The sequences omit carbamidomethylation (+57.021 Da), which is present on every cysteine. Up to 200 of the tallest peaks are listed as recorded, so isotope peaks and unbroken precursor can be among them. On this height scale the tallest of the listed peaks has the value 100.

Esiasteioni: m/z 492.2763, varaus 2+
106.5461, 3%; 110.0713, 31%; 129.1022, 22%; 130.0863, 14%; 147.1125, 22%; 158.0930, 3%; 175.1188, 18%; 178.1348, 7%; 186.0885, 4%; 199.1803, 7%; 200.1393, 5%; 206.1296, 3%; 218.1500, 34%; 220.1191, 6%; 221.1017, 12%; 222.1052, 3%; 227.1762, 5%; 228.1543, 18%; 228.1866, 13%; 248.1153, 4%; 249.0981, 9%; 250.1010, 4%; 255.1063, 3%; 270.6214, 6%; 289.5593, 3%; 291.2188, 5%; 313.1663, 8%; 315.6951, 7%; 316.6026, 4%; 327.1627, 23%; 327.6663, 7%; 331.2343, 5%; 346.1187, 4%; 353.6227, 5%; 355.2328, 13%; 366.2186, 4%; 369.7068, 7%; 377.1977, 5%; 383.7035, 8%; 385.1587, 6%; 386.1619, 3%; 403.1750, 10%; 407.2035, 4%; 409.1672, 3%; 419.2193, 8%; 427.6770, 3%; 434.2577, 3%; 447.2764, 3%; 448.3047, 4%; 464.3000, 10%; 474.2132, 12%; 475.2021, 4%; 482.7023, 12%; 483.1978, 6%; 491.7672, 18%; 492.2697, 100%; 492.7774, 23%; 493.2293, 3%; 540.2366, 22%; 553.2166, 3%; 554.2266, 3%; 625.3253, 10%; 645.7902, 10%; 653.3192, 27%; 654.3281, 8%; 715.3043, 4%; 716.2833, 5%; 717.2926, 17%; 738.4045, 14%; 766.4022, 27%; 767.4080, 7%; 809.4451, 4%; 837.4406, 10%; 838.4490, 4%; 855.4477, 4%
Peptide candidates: {"MRDHLIAK": "95%"}
Mass error: -0.2 ppm
Bonds covered: 5 of 7
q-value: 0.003
From protein: Signal recognition particle receptor subunit alpha (SRPRA, F7D2J2)
Protein positions: 345-352
Organism: Equus caballus
Stretches of unproven order: M1-D3
Labelled peaks:
218.1500,y2
110.0713,immonium H
653.3192,b5
766.4022,b6
327.1627,b5^2+
129.1022,y1-H2O
540.2366,b4
147.1125,y1
130.0863,y1-NH3
738.4045,a6
837.4406,b7
403.1750,b3
625.3253,a5
654.3281,b5 isotope
419.2193,b7^2+
383.7035,b6^2+
767.4080,b6 isotope
327.6663,b5^2+ isotope
199.1803,int(LI-CO)
270.6214,b4^2+
227.1762,int(LI)
200.1393,y2-H2O
331.2343,y3
838.4490,b7 isotope
809.4451,a7

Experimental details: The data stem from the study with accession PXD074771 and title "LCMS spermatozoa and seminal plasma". Organism: Equus caballus. Conditions of this sample: material: seminal plasma. Proteins were digested with trypsin. The fragmentation method was HCD, and the measurements were made on Q Exactive HF.